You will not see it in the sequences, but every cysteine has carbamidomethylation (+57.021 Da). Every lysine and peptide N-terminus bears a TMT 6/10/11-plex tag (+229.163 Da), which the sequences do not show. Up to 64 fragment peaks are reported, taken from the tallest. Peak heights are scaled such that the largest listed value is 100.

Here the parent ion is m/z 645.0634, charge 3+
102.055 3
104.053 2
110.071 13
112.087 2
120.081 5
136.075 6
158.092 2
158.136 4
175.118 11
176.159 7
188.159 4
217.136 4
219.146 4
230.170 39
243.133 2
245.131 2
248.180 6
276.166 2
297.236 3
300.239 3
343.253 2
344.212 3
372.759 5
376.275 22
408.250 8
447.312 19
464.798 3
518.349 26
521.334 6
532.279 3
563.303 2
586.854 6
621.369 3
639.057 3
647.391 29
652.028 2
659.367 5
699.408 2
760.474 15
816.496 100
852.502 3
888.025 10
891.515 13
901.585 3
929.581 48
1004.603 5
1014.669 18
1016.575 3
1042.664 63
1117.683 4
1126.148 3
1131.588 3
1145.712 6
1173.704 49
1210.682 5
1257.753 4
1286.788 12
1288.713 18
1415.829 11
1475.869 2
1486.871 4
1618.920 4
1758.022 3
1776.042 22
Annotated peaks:
- y1 +K, 376.28
- y2 +A, 447.31
- y3 +A, 518.35
- y4 +E, 647.39
- y5 +I, 760.47
- y6 +M, 891.52
- y7 +L, 1004.60
- y8 +L, 1117.68
- b3 +KND, 816.50
- b4 +L, 929.58
- b5 +L, 1042.66
- b6 +M, 1173.70
- b7 +I, 1286.79
- b8 +E, 1415.83
- b9 +A, 1486.87
- b8-H2O 2+, 699.41
- a4, 901.59
- a5, 1014.67
- a6, 1145.71
- p-H2O 3+, 639.06
- internal LM-CO, 217.14
- internal IE, 243.13
- internal LM, 245.13
- imm E, 102.06
- imm M, 104.05
- tag ion, 230.17
Ranked matches:
  KNDLLMIEAAK (0.98)
Elemental formula: C78[13C]12H156N17[15N]3O23S
Theoretical neutral mass: 1932.1687 Da
Precursor error: -0.1 ppm
Matched intensity: 72%
Backbone bonds with an ion: 8 of 10
Protein match: Diacylglycerol kinase (NEMVEDRAFT_v1g244480, A7SDC5)
Protein positions: 817-827
Species: Nematostella vectensis
Neutral mass: 1932.168 Da
Order taken from the database: K1-D3

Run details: Sample species: Nematostella vectensis. Sample details: material: decellularized mesoglea (extracellular matrix). The sample was digested using trypsin. Instrument of acquisition: Q Exactive.